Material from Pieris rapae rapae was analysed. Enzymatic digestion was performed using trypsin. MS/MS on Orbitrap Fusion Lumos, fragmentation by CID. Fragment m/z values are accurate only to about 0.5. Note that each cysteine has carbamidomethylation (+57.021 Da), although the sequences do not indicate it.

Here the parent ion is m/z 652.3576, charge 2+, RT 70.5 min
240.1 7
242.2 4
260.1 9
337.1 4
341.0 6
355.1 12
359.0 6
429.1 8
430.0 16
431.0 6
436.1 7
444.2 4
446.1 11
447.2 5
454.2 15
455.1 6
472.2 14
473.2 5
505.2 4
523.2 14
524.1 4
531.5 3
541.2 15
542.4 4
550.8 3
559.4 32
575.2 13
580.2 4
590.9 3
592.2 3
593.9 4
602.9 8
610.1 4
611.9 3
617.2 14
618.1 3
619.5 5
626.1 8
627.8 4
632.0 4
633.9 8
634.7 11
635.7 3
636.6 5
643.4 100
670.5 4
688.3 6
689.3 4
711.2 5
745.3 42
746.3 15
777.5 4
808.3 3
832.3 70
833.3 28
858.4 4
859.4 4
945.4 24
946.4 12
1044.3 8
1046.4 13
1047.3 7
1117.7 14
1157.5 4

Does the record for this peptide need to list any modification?
No, none.

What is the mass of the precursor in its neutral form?
First m/z − 1.00728, then × 2: 1302.701 Da.

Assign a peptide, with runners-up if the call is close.
VSATLSGLEGELK
Confidence in the match: 0.99

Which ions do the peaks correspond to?
- y2, 260.1
- y4, 446.1
- y5, 575.2
- y6, 688.3
- y7, 745.3
- y8, 832.3
- y9, 945.4
- y10, 1046.4
- y11, 1117.7
- y11++, 559.4
- y12++, 602.9
- b4, 359.0
- b5, 472.2
- b9, 858.4
- b11, 1044.3
- b12, 1157.5
- y2-H2O, 242.2
- y4-NH3, 429.1
- b3-H2O, 240.1
- b4-H2O, 341.0
- b5-H2O, 454.2
- b6-H2O, 541.2
- b8-H2O, 711.2
- a5, 444.2
- p-H2O++, 643.4
- y7 13C, 746.3
- y8 13C, 833.3
- y9 13C, 946.4
- y10 13C, 1047.3

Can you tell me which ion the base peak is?
The signal at m/z 643.4 is annotated p-H2O++: the whole peptide after loss of water.

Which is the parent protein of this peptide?
arginine kinase (A0A8F2TCF1), residues 151 to 163 (shared; other genes: 1).